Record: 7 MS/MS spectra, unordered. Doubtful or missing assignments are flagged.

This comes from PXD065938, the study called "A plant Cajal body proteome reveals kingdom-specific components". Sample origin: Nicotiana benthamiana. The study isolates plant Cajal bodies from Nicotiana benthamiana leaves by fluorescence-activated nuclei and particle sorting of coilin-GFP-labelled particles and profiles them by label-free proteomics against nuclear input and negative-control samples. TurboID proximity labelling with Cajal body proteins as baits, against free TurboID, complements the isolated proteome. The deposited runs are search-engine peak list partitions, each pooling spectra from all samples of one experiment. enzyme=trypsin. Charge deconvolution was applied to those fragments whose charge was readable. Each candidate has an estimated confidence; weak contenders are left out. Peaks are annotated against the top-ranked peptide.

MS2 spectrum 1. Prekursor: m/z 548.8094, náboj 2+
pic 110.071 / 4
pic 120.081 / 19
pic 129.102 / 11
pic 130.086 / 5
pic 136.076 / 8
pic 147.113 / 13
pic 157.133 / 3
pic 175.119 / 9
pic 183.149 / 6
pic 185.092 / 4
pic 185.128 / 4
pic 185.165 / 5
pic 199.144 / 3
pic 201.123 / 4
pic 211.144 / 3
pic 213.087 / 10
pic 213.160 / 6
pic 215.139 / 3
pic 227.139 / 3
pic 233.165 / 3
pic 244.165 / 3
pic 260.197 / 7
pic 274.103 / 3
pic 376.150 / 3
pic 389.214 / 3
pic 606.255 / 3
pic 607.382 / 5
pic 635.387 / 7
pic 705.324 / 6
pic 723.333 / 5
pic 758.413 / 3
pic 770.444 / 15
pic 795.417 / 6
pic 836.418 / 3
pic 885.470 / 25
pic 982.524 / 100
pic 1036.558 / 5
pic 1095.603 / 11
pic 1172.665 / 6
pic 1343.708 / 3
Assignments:
mz,ion
147.113,y1 +K
260.197,y2 +I
607.382,y5 +FTV
770.444,y6 +Y
885.470,y7 +D
982.524,y8 +P
211.144,b2 +IP
836.418,b7
129.102,y1-18
130.086,y1-17
183.149,a2
1095.603,precursor
185.092,PD-28 internal
185.165,VI-28 internal
201.123,TV internal
213.087,PD internal
213.160,VI internal
376.150,PDY internal
723.333,PDYFTV internal
120.081,immonium F
136.076,immonium Y
Proposed peptide: IPDYFTVIK selected as M+1, high
Modified residues: none; Order not fixed by the main ion series: F5-V7

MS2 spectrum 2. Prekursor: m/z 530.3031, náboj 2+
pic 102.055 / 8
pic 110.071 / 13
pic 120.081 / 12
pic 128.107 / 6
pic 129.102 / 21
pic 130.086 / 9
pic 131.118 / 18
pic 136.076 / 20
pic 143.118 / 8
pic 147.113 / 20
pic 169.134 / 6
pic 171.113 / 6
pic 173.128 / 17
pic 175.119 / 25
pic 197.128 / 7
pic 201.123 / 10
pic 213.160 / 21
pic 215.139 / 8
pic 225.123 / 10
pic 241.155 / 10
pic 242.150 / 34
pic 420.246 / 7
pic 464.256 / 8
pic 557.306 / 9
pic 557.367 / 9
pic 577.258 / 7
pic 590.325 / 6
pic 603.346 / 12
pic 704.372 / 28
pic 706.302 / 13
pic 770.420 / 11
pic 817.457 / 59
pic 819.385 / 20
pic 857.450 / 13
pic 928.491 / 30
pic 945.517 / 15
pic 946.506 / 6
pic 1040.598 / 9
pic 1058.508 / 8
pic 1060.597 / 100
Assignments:
mz,ion
147.113,y1 +K
420.246,y4 +SSV
557.306,y5 +H
704.372,y6 +F
817.457,y7 +I
945.517,y8 +Q
242.150,b2 +IQ
129.102,y1-18
130.086,y1-17
928.491,y8-17
464.256,y8-18(2+)
225.123,b2-17
110.071,immonium H
120.081,immonium F
Proposed peptide: IQIFHSSVK selected as M+1, high
Modified residues: none; Order not fixed by the main ion series: S6-V8

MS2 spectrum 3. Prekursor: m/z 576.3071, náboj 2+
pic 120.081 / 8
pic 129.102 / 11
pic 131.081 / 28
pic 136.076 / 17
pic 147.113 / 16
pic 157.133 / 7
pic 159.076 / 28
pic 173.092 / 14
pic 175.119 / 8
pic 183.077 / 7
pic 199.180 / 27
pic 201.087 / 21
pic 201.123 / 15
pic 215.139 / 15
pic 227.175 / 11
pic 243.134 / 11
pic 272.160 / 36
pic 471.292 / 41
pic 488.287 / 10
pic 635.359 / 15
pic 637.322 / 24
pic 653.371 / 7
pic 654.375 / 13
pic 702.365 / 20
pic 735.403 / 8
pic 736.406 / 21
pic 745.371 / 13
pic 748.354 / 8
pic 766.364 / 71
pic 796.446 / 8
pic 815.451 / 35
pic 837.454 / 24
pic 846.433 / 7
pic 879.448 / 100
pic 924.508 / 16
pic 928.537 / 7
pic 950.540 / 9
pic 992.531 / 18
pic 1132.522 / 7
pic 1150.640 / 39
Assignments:
mz,ion
147.113,y1 +K
637.322,y5
766.364,y6 +E
879.448,y7 +L
992.531,y8 +I
159.076,b2 +SA
272.160,b3 +I
129.102,y1-18
702.365,y6-64
748.354,y6-18
815.451,y7-64
928.537,y8-64
131.081,a2
199.180,IL-28 internal
215.139,LE-28 internal
227.175,IL internal
243.134,LE internal
Proposed peptide: SAILETM[Oxidation]LEK selected as M+1, high
Modified residues: oxidation on M7; Order not fixed by the main ion series: S1-A2, T6-E9

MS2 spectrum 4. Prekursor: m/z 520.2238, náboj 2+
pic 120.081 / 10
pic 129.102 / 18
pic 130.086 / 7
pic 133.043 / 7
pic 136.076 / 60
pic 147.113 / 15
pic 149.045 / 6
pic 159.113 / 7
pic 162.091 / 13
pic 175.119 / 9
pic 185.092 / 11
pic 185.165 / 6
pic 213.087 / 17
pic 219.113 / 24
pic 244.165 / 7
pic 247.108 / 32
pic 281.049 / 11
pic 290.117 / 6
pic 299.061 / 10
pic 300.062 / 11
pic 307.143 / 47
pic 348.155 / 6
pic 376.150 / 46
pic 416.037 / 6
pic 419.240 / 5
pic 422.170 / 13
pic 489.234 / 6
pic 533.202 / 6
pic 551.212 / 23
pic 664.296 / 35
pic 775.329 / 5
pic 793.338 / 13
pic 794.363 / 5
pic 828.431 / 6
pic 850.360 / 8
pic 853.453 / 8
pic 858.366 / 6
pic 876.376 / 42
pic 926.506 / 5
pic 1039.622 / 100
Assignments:
mz,ion
147.113,y1 +K
307.143,y2 +C[Carbamidomethyl]
422.170,y3 +D
551.212,y4 +E
664.296,y5 +I
793.338,y6 +E
850.360,y7 +G
247.108,b2 +[Delta:H(2)C(2)]-YG
376.150,b3 +E
489.234,b4 +I
129.102,y1-18
130.086,y1-17
290.117,y2-17
533.202,y4-18
775.329,y6-18
162.091,a1
219.113,a2
348.155,a3
133.043,immonium C(cam)
136.076,immonium Y
Proposed peptide: [Delta:H(2)C(2)]-YGEIEDC[Carbamidomethyl]K, medium

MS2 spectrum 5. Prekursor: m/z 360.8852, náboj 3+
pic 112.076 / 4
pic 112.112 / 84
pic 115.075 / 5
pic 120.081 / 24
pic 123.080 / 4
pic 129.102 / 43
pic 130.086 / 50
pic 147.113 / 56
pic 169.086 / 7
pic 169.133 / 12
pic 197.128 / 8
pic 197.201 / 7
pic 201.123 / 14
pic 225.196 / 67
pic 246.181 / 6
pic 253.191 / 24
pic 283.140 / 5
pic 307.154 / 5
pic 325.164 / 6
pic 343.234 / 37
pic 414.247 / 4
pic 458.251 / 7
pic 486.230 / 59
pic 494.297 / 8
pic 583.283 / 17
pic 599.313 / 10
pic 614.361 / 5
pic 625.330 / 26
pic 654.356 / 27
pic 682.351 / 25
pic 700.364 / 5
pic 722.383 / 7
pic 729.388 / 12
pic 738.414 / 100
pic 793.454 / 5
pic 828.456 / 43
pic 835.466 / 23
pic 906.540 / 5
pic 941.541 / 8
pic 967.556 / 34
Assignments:
mz,ion
147.113,y1 +K
246.181,y2 +V
343.234,y3 +P
614.361,y5 +RD
729.388,y6 +D
828.456,y7 +V
941.541,y8 +L
253.191,b2 +[Delta:H(2)C(2)]-IL
738.414,b6
835.466,b7 +P
129.102,y1-18
130.086,y1-17
112.112,a1
225.196,a2
169.133,PV-28 internal
197.128,PV internal
486.230,VDRD internal
Proposed peptide: [Delta:H(2)C(2)]-ILVDRDPVK, medium

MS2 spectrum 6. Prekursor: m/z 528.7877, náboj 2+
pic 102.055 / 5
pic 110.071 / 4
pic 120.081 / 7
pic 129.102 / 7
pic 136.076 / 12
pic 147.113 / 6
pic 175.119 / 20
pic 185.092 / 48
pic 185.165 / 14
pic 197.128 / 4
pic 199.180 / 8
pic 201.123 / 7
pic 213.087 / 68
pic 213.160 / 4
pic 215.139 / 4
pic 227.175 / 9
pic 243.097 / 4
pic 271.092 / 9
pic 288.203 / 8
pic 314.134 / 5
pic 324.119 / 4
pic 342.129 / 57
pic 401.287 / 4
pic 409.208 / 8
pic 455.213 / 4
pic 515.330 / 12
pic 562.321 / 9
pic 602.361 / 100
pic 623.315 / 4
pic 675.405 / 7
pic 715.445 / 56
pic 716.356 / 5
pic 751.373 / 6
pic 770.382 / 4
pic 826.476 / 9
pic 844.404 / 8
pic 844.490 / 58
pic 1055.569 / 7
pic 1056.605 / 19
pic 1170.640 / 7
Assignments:
mz,ion
175.119,y1 +R
288.203,y2 +I
401.287,y3 +I
515.330,y4 +N
602.361,y5 +S
715.445,y6 +I
844.490,y7 +E
213.087,b2 +[Delta:H(2)C(2)]-AD
342.129,b3 +E
455.213,b4 +I
826.476,y7-18
324.119,b3-18
185.092,a2
314.134,a3
199.180,II-28 internal
201.123,IS internal
227.175,II internal
102.055,immonium E
Proposed peptide: [Delta:H(2)C(2)]-ADEISNIIR, medium

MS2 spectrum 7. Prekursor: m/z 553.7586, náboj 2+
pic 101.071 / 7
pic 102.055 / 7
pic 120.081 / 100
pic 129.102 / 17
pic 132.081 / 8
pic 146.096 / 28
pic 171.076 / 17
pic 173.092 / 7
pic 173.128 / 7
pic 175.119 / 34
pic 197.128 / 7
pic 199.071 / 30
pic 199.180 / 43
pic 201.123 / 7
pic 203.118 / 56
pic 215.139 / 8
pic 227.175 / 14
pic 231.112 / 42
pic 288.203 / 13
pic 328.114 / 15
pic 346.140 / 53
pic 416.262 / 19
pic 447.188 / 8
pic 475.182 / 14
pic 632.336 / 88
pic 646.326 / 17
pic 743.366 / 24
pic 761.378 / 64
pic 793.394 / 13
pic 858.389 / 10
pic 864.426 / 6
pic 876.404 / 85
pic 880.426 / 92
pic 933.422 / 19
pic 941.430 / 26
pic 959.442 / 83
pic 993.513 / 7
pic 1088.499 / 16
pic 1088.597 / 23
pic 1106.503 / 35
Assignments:
mz,ion
175.119,y1 +R
288.203,y2 +L
416.262,y3 +Q
632.336,y5 +SE
761.378,y6 +E
876.404,y7 +D
933.422,y8 +G
231.112,b2 +[Delta:H(2)C(2)]-FG
346.140,b3 +D
475.182,b4 +E
743.366,y6-18
858.389,y7-18
146.096,a1
203.118,a2
447.188,a4
1106.503,precursor
101.071,immonium Q
102.055,immonium E
120.081,immonium F
Proposed peptide: [Delta:H(2)C(2)]-FGDESEQLR, medium